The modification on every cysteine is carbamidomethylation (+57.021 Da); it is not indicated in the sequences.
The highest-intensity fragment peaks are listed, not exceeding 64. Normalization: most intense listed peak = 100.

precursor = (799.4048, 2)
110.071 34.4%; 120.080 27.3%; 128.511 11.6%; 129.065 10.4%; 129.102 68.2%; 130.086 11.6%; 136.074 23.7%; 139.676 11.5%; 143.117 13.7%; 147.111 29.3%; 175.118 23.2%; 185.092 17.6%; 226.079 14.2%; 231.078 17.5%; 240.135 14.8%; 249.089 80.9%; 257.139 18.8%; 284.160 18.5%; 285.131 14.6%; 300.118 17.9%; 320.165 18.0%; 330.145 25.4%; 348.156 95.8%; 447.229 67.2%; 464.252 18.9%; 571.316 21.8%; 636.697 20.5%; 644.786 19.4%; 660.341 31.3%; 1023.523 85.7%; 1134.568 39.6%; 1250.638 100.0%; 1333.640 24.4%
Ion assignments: y1 147.11, y6 660.34, y9 1023.52, y11 1250.64, b2 249.09, b3 348.16, y1-H2O 129.10, y1-NH3 130.09, b2-CH4SO 185.09, b2-H2O 231.08, b3-CH4SO 284.16, b3-H2O 330.15, a3 320.17, immonium H 110.07, immonium Y 136.07
Best candidate: M(ox)TVVQSYIGGVHYK, 90%
PTMs: oxidation on M1; Molecular formula: C72H112N18O21S; Calculated monoisotopic mass: 1596.7970 Da; Matched intensity: 63%; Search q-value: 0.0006; Neutral mass: 1596.795 Da

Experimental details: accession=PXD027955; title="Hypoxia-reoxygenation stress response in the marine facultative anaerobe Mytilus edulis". Biological source: Mytilus edulis. Proteins were cut into peptides with trypsin. Instrument: Q Exactive.